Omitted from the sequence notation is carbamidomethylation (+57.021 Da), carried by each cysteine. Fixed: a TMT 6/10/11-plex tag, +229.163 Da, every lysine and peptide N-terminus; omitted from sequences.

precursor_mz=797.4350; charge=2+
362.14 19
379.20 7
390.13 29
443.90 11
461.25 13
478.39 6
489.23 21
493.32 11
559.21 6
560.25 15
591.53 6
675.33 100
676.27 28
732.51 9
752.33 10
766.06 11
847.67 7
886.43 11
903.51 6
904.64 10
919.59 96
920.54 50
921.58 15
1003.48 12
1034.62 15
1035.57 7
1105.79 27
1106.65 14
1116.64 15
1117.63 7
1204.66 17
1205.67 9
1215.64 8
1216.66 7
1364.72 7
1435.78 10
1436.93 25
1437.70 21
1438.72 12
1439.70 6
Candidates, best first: {"CVADGATVLVFGR": 0.99}
Modifications: only the fixed ones
Chemical formula: C67[13C]4H117N18[15N]O20S
Calculated monoisotopic mass: 1592.8548 Da
Error: +0.4 ppm
Backbone bonds with an ion: 8 of 12
Assigned peaks:
675.33,b4
919.59,y9
920.54,y9 isotope
390.13,b1
676.27,b4 isotope
1105.79,y11
489.23,b2
362.14,a1 or y3-NH3
1204.66,y12
1034.62,y10
560.25,b3
1116.64,b9
1106.65,y11 isotope
461.25,a2 or y4-NH3
1003.48,b8
886.43,b7-H2O
1205.67,y12 isotope
732.51,b5
1215.64,b10
1117.63,b9 isotope
1216.66,b10 isotope
1035.57,y10 isotope
379.20,y3
591.53,y5
478.39,y4

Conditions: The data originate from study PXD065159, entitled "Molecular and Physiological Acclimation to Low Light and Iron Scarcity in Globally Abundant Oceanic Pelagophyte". Organism: Pelagomonas calceolata. Sample conditions: strain: CCMP1756; material: cells; medium: Aquil synthetic seawater; mixed conditions: iron replete, deplete and resupply at high and low light, day and night, plus pooled reference; fraction: 4. enzyme=trypsin. The measurements used LTQ Orbitrap Velos as the mass spectrometer and CID for fragmentation. MS2 resolution: low (0.5 m/z tolerance).